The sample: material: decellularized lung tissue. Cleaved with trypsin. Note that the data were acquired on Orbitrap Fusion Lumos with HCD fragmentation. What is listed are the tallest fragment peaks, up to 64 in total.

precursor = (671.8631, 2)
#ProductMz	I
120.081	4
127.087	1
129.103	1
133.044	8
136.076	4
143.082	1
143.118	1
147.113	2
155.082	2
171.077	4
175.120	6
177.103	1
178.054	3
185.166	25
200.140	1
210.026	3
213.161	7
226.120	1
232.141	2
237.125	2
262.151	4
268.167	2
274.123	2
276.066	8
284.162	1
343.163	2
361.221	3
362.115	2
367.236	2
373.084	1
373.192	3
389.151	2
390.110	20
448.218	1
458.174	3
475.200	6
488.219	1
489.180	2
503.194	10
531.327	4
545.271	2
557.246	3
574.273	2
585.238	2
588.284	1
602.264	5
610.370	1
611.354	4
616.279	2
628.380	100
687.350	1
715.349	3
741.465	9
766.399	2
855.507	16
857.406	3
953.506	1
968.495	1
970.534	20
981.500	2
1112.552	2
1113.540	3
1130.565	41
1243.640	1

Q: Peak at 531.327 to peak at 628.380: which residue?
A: It works out to 97.053, which fits proline (P) (residue mass 97.053).

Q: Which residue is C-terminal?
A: Arginine [R].

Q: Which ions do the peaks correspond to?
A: 127.087: int. PG-CO, 133.044: C(cam) immonium, 155.082: int. PG, 175.120: y1, 185.166: a2, 213.161: b2, 262.151: y2, 268.167: int. IPG, 274.123: int. IC(cam), 276.066: int. C(cam)D, 343.163: int. DNI, 361.221: y3, 367.236: int. PGLV, 373.192: b3, 389.151: int. IC(cam)D, 390.110: int. C(cam)DN, 488.219: b4, 503.194: int. IC(cam)DN, 531.327: y5, 585.238: b5-NH3, 602.264: b5, 610.370: y6-H2O, 611.354: y6-NH3, 628.380: y6, 687.350: a6, 715.349: b6, 741.465: y7, 855.507: y8, 953.506: y9-NH3, 970.534: y9, 1112.552: y10-H2O, 1113.540: y10-NH3, 1130.565: y10

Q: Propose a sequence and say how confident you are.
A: VIC(cam)DNIPGLVSR
Conf.: almost certain, 99%

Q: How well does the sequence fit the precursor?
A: Computed m/z 671.8610, giving +3.1 ppm error.

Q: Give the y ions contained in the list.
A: y1, y2, y3, y5, y6, y7, y8, y9 and y10.

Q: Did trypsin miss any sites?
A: No missed cleavages.